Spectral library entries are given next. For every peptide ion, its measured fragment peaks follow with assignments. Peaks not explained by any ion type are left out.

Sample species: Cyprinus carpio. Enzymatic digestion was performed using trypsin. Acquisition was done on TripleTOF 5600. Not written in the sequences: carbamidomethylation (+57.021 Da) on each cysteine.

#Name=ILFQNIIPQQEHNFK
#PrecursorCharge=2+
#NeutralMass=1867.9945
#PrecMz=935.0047
m/z;I(rel);ion
120.082;0.059;F immonium
129.104;0.089;y1-H2O
199.181;0.094;a2
227.179;0.119;b2
374.247;0.063;b3
389.216;0.089;LFQ internal
408.217;0.089;y3
545.280;0.152;y4
599.325;0.213;b5-NH3
616.345;0.148;b5
1027.500;1.000;y8
1140.581;0.373;y9
$$$$
P(correct): 0.99